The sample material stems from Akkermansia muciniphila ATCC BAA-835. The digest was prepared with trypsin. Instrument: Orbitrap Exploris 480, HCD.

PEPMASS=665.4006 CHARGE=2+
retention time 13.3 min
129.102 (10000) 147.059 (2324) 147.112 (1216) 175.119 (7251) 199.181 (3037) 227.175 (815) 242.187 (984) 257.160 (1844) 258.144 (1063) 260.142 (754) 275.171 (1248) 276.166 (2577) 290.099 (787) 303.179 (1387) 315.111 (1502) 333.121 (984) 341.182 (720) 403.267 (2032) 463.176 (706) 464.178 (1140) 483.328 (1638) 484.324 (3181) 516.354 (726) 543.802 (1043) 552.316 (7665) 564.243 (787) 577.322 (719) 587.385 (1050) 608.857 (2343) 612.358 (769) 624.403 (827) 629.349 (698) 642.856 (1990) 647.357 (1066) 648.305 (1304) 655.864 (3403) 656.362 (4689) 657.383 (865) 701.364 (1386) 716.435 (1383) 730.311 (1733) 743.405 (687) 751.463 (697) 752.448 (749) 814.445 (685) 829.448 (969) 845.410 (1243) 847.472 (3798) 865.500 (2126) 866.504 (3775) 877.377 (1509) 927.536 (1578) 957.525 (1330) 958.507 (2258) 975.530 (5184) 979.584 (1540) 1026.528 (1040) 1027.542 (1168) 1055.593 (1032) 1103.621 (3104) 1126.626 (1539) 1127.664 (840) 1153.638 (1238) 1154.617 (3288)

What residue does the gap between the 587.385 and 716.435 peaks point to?
It works out to 129.050, which fits glutamate (E) (residue mass 129.043).

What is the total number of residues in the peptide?
Its length is 11 residues.

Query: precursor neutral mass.
1328.787 Da = 2 × (m/z − 1.00728).

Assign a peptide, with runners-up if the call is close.
LLKQMEAIKQK, probability 0.99

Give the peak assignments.
147.112 y1; 275.171 y2; 403.267 y3; 516.354 y4; 587.385 y5; 716.435 y6; 847.472 y7; 975.530 y8; 1103.621 y9; 552.316 y9^2; 608.857 y10^2; 227.175 b2; 483.328 b4; 743.405 b6; 814.445 b7; 927.536 b8; 129.102 y1-H2O; 257.160 y2-H2O; 258.144 y2-NH3; 829.448 y7-H2O; 957.525 y8-H2O; 958.507 y8-NH3; 543.802 y9-NH3^2; 199.181 a2

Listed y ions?
y1, y2, y3, y4, y5, y6, y7, y8, y9 and y10.

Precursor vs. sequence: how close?
Calculation gives m/z 665.3998, hence an error of +1.2 ppm.

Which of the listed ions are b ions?
b2, b4, b6, b7 and b8.